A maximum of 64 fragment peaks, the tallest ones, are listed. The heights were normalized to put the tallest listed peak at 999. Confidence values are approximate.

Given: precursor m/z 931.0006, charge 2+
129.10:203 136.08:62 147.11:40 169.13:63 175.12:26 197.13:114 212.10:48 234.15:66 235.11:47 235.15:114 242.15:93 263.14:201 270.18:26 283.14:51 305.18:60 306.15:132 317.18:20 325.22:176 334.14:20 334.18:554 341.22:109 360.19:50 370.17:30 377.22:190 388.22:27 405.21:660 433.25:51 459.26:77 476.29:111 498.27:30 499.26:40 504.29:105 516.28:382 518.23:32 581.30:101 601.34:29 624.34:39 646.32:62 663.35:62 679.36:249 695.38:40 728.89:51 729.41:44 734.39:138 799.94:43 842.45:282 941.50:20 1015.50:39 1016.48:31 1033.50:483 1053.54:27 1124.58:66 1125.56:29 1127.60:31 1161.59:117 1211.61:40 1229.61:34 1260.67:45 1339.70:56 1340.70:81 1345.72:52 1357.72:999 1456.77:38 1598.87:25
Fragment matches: 129.10: y1-H2O, 136.08: Imm-Y, 147.11: y1, 169.13: int VP-CO, 197.13: int VP, 212.10: int PN, 234.15: y2, 235.11: int YA, 235.15: a2, 242.15: int AAV, 263.14: b2, 283.14: int PNA, 305.18: y3, 306.15: int YAA, 325.22: int PVK, 334.14: int DAF, 334.18: b3, 370.17: int PNAS, 377.22: a4, 405.21: b4, 476.29: a5, 498.27: y5-H2O, 499.26: y5-NH3, 504.29: b5, 516.28: y5, 581.30: y11++, 601.34: b6, 624.34: int PVKPSD, 646.32: y6-NH3, 663.35: y6, 679.36: y13++, 728.89: y14++, 734.39: y7, 799.94: y16++, 1015.50: y10-H2O, 1016.48: y10-NH3, 1033.50: y10, 1127.60: b11, 1161.59: y11, 1260.67: y12, 1339.70: y13-H2O, 1340.70: y13-NH3, 1345.72: b13, 1357.72: y13, 1456.77: y14, 1598.87: y16
ID: VYAAVPVKPSDAFPNASK
Match confidence: 99%
Alternatives: none
Modifications: none; Molecular formula: C86H133N21O25; Mass error: +4.6 ppm; Cleavages seen: 13 of 17; Observed mass: 1859.987 Da; Residues the ladder does not order: V1-Y2, P9-D11, P14-N15

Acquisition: Source organism: Arabidopsis thaliana. Experimental condition: strain: Col-0; genotype: wild type; material: seedlings (cotyledons); treatment: none (no lincomycin); time: 6 days after sowing; extract: soluble protein fraction. Digestion: trypsin. Source instrument: Q Exactive.